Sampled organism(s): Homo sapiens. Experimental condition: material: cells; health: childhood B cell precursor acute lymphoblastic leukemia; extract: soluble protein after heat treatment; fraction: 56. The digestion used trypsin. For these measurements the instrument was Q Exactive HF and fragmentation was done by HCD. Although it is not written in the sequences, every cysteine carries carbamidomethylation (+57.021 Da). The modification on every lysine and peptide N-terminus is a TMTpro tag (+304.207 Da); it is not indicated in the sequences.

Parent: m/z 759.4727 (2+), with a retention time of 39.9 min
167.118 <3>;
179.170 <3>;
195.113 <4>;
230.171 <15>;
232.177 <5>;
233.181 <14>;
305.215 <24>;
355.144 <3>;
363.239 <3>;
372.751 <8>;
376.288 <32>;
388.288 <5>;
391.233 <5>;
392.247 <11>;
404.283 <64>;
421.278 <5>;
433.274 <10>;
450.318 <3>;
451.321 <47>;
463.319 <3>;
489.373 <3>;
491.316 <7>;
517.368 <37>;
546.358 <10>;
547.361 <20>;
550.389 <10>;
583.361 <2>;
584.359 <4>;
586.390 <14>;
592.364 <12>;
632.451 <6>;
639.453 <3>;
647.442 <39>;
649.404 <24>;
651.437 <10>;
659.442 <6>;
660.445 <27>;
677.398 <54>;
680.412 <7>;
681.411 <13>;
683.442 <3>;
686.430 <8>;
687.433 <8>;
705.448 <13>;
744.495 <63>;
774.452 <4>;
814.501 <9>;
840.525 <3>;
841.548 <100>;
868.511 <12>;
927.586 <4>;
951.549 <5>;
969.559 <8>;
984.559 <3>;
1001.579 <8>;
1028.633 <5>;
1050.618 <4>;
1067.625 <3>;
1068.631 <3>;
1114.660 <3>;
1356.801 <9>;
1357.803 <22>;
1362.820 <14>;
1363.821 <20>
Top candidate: VLCPPPVK - very strong, 99%
Precursor mass error: +0.8 ppm
Share of listed intensity explained: 60%
Cleavages seen: 7 of 7
Measured neutral mass: 1516.931 Da
Peptide ends: one end was not made by the enzyme
Residues whose order the peaks leave open: none
Fragment assignments:
y5 841.55
b1 404.28
y4 744.50
b3 677.40
y1 451.32
y3 647.44
b2 517.37
a1 376.29
a3 649.40
intact tag 305.22
y2 550.39
y4++ 372.75
y6 1001.58
internal-PPPV 391.23
y5++ 421.28
b4 774.45
internal-PP 195.11
b7 13C 1068.63
a2 489.37
internal-CPP 355.14
y7 1114.66
y6-NH3 984.56
b7 1067.63
internal-PP-CO 167.12